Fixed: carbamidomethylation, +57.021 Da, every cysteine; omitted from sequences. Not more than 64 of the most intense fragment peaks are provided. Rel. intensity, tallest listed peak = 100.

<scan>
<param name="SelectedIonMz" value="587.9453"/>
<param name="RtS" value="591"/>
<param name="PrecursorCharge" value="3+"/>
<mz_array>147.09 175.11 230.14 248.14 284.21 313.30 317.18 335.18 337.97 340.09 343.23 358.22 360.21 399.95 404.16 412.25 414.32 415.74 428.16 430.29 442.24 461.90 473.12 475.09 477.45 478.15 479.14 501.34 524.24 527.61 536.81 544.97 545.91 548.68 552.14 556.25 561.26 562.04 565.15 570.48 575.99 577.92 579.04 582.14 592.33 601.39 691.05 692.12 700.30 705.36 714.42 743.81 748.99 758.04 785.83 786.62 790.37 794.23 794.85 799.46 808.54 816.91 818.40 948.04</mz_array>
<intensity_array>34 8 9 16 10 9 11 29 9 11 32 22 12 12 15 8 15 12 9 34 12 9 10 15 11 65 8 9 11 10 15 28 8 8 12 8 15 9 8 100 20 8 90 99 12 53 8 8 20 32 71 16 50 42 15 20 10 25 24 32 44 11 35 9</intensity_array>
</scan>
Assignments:
147.09	y1
230.14	y2-H2O
248.14	y2
317.18	y3-H2O
335.18	y3
337.97	b6 2+
415.74	b7 2+
536.81	b9 2+
561.26	y5
582.14	p-H2O 3+
601.39	b10 2+
705.36	b12-H2O 2+
714.42	b12 2+
748.99	b13-H2O 2+
758.04	b13 2+
799.46	b14-H2O 2+
808.54	b14 2+
816.91	y14 2+
Possible peptides:
1) ESDRGERLEEPESTK (99%)
PTMs: none
Chemical formula: C70H116N22O31
Mass error: -2.0 ppm
Bond coverage: 8 of 14
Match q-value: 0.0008
Measured neutral mass: 1760.814 Da
Order taken from the database: S2-E6, L8-E9, P11-E12

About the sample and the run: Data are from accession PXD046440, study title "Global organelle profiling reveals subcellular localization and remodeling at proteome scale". Organisms in this study: Homo sapiens and Human coronavirus OC43. Experimental condition: strain: HEK293; material: cells. Protease: trypsin. Setup: Orbitrap Fusion Lumos, HCD. Low-resolution MS/MS; allow 0.5 m/z on fragment masses.